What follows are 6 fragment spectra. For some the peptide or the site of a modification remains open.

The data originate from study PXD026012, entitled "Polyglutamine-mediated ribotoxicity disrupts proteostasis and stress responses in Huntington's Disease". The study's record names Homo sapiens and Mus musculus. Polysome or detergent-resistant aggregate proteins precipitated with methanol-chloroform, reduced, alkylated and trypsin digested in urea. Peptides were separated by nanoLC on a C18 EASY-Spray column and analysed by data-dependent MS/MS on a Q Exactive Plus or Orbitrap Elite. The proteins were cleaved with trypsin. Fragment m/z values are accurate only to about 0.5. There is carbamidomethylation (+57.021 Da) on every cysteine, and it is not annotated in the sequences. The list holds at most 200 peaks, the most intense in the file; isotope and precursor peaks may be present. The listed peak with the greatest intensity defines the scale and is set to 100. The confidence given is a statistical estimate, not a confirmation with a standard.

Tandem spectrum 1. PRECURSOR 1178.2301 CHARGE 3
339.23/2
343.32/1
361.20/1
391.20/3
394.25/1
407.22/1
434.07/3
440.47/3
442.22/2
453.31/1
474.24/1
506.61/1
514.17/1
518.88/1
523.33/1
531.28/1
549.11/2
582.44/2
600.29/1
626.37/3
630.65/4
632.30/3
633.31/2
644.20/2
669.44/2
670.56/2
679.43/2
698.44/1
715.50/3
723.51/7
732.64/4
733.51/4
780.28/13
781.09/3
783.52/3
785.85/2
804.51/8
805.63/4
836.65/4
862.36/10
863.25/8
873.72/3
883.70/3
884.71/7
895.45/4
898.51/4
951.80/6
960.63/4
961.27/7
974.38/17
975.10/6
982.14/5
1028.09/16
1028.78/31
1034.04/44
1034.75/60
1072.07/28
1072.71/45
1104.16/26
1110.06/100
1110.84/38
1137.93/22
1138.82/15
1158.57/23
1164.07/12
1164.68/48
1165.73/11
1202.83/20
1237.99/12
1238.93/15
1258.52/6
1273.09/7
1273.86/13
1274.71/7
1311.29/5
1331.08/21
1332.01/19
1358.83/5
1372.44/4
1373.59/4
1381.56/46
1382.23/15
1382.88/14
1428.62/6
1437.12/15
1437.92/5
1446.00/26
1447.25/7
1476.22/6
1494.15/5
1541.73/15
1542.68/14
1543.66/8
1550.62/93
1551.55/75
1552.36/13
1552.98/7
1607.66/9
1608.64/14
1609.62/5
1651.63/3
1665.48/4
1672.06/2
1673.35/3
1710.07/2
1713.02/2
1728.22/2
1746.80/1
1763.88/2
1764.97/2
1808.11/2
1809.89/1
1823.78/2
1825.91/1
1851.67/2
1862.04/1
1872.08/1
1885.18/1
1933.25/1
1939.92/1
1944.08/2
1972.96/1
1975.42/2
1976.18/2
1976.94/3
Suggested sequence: [Carbamyl]-YLNPLQTDAAENNVCDINSVHGLFATGTIEGR
Assignment confidence: 0.85
Other contenders: nothing close
PTMs: carbamylation on the N-terminus | Observed mass: 3531.668 Da
Identified fragments: y6 632.30, y8 804.51, y12 1258.52, y15 2+ 780.28, y16 1672.06, y16 2+ 836.65, y18 2+ 974.38, y23 2+ 1237.99, y24 2+ 1273.09, y25 2+ 1331.08, y26 2+ 1381.56, y29 2+ 1550.62, y29 3+ 1034.04, y30 2+ 1607.66, b3 434.07, y29-H2O 3+ 1028.09, b5-H2O 626.37, b20 2+ or y21 2+ 1137.93, y6 iso1 633.31, y8 iso1 805.63

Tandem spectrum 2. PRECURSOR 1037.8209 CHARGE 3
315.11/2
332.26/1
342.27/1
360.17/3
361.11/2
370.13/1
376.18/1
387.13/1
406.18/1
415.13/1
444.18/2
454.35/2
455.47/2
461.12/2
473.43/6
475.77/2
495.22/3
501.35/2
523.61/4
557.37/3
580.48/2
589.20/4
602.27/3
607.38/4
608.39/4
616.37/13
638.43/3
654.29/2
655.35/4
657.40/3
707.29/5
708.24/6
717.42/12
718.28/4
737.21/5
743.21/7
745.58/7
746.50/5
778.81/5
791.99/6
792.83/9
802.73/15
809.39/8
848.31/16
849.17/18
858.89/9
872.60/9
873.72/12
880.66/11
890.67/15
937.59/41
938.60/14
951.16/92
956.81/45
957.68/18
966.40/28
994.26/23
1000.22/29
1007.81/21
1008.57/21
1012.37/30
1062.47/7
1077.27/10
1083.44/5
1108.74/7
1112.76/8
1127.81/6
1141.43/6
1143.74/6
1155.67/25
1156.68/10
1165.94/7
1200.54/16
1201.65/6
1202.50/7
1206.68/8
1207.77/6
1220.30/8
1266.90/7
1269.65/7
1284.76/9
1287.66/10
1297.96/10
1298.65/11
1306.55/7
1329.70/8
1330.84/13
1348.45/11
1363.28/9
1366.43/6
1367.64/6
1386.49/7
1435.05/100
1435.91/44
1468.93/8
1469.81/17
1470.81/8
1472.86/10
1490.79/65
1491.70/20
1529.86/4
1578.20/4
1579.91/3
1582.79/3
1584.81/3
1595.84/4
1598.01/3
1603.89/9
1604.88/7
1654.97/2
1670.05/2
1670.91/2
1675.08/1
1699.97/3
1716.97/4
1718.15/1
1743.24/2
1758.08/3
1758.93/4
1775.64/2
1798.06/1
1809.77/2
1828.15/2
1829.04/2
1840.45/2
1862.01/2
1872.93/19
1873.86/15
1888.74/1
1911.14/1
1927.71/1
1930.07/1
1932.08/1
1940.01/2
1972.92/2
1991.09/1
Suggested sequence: unidentified
Observed mass: 3110.441 Da

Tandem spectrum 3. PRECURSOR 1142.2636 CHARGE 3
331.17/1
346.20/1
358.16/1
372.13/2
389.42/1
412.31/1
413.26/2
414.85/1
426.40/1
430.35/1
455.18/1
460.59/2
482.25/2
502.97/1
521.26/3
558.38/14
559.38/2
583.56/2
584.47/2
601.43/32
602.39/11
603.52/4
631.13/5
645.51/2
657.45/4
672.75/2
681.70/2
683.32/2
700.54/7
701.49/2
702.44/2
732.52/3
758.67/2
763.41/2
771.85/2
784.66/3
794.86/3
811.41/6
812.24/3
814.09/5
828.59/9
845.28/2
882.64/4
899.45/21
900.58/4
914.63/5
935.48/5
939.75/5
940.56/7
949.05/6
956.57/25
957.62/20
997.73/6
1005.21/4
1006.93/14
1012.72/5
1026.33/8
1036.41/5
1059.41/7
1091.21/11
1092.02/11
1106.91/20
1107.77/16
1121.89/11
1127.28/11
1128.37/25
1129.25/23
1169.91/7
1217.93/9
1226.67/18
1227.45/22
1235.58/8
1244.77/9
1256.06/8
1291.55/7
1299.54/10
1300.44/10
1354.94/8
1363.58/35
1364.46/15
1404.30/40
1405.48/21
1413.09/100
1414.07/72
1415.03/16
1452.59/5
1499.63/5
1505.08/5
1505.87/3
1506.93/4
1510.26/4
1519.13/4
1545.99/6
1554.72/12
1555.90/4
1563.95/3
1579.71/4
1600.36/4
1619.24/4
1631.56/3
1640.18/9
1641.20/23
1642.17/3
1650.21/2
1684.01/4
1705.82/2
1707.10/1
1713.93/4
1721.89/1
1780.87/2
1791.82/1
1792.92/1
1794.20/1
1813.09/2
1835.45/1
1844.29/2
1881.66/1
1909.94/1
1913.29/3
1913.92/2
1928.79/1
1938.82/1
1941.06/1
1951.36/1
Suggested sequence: ASLDRPFTNLESAFYSIVGLSSLGAQVPDAK[Carbamyl]K
Assignment confidence: 0.35
Other contenders: nothing close
Observed mass: 3423.769 Da
Identified fragments: y5 601.43, y6 700.54, y7 828.59, y8 899.45, y9 956.57, y21 2+ 1091.21, b10 2+ 558.38, b11 1244.77, b18 2+ 1006.93, b23 2+ 1235.58, b25 2+ 1299.54, b26 2+ 1363.58, b27 2+ 1413.09, b30 2+ 1554.72, b31 2+ 1640.18, y7-NH3 811.41, y5 iso1 602.39, y6 iso1 701.49, y7-NH3 iso1 812.24

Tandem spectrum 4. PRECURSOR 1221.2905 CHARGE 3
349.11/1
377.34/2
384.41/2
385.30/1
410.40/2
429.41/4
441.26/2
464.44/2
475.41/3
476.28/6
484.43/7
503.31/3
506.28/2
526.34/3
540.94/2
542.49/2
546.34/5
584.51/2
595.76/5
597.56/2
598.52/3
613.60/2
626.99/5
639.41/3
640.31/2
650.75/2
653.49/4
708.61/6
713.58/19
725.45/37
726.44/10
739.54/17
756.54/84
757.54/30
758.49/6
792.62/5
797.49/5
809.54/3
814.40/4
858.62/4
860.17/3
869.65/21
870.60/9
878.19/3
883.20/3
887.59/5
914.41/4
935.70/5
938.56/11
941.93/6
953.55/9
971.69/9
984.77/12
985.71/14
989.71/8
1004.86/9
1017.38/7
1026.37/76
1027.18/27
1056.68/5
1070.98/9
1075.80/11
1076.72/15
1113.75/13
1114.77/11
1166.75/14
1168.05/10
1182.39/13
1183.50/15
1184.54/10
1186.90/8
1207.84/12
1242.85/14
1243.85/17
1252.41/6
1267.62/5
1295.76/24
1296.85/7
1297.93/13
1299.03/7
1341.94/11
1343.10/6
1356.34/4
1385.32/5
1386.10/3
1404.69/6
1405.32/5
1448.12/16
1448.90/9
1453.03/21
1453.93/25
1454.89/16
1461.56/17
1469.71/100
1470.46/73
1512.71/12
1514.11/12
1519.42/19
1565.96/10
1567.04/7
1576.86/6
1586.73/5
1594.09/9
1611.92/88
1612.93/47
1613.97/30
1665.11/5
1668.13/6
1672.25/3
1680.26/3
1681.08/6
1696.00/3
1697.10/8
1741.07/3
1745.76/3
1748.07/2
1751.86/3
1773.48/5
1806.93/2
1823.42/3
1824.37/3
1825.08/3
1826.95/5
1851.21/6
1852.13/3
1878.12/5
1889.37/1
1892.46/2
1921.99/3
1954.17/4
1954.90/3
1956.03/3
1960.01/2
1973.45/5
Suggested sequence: IQDVGLVPMGGVMSGAVPAAAAQEAVEEDIPIAK[Carbamyl]ER
Assignment confidence: 0.35
Other contenders: nothing close
Observed mass: 3660.850 Da
Identified fragments: y3 475.41, y4 546.34, y6 756.54, y7 869.65, y8 984.77, y9 1113.75, y10 1242.85, y11 1341.94, y15 1741.07, y18 1954.17, y19 2+ 1026.37, y20 2+ 1075.80, y23 2+ 1183.50, y29 2+ 1469.71, b7 725.45, b9 953.55, b12 1166.75, b16 1512.71, b17 1611.92, b21 1921.99, b30 2+ 1453.93, y6-NH3 739.54, b7 iso1 726.44, y6 iso1 757.54, y7 iso1 870.60, y9 iso1 1114.77, y11 iso1 1343.10, b17 iso1 1612.93

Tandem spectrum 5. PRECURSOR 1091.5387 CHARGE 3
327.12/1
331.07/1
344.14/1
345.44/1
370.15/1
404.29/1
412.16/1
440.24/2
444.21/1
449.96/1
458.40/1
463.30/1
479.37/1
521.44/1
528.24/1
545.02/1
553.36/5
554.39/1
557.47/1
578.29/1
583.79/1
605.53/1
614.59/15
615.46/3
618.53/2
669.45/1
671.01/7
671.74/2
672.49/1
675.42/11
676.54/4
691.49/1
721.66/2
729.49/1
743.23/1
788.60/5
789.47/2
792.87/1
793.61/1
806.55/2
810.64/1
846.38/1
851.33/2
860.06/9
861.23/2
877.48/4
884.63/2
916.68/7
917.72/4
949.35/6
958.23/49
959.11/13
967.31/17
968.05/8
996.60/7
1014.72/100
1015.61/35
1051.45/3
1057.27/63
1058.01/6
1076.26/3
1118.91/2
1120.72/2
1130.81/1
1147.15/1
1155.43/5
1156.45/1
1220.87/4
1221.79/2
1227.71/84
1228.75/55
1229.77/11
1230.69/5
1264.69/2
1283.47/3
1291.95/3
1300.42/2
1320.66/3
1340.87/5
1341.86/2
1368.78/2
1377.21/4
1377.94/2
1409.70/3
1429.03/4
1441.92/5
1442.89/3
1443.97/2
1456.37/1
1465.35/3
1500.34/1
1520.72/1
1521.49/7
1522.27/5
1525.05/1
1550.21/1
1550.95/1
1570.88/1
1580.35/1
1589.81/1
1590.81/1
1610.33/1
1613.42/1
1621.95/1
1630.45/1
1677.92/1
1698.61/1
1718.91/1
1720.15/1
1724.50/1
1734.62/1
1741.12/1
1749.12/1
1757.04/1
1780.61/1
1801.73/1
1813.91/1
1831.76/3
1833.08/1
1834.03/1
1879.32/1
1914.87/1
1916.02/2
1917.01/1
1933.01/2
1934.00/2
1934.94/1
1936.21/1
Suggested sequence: [Carbamyl]-GYWAGLDASAQTTSHELTIPNDLIGCIIGR
Assignment confidence: 0.85
Other contenders: nothing close
PTMs: carbamylation on the N-terminus | Observed mass: 3271.594 Da
Identified fragments: y5 618.53, y6 675.42, y7 788.60, y11 1227.71, y11 2+ 614.59, y12 1340.87, y12 2+ 671.01, y13 1441.92, y13 2+ 721.66, y21 2+ 1155.43, y24 2+ 1291.95, b8 877.48, b12 1264.69, b16 2+ 860.06, b17 2+ 916.68, b18 1933.01, b18 2+ 967.31, b28 2+ 1521.49, b18-NH3 1916.02, b18-H2O 2+ 958.23, b19-H2O 2+ 1014.72, y6 iso1 676.54, y7 iso1 789.47, y11 iso1 1228.75, y12 iso1 1341.86, y13 iso1 1442.89, b18-NH3 iso1 1917.01, b18 iso1 1934.00

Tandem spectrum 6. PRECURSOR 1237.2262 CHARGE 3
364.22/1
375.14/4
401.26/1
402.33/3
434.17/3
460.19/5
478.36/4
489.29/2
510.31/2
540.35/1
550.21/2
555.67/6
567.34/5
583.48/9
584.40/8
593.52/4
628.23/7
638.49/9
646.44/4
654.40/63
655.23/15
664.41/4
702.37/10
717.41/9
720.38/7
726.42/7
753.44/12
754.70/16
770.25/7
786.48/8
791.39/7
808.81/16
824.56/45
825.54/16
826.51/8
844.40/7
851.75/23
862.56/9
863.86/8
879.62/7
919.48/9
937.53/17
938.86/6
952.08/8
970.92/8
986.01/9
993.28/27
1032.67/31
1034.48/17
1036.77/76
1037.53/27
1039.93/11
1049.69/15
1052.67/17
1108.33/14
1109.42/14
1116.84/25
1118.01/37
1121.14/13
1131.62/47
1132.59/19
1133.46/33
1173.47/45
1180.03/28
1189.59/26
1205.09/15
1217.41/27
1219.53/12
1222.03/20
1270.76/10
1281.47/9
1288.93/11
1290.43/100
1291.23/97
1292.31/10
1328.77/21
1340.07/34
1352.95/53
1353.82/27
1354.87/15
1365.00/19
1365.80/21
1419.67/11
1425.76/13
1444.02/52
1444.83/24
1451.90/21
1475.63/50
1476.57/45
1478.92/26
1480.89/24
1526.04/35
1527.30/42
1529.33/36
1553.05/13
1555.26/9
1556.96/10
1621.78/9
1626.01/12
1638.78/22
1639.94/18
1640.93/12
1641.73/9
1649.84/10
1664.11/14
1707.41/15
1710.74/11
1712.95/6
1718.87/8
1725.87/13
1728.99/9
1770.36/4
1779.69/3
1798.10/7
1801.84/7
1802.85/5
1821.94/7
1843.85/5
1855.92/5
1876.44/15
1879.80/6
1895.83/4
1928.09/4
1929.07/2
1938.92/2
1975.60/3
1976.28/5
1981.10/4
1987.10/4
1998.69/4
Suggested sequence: IGESEDCAGIVSFLCSPDASYVN[Deamidated]GENIAVAGYSTR
Assignment confidence: 0.70
Other contenders: IGESEDCAGIVSFLCSPDASYVNGEN[Deamidated]IAVAGYSTR (0.25)
Observed mass: 3708.657 Da
Identified fragments, assuming the first: y5 583.48, y6 654.40, y7 753.44, y8 824.56, y9 937.53, y13 1352.95, y14 1451.90, y14 2+ 726.42, y16 2+ 851.75, y19 2+ 993.28, y20 2+ 1036.77, y21 2+ 1116.84, y22 2+ 1173.47, y24 2+ 1290.43, y25 2+ 1340.07, y33 2+ 1770.36, b7 791.39, b8 862.56, b9 919.48, b10 1032.67, b11 1131.62, b13 1365.80, b14 1478.92, b15 1638.78, b16 1725.87, b27 2+ 1444.02, y24-H2O 2+ 1281.47, b8-H2O 844.40, b21-H2O 2+ 1121.14, y6 iso1 655.23, y8 iso1 825.54, b11 iso1 1132.59, y13 iso1 1353.82, b15 iso1 1639.94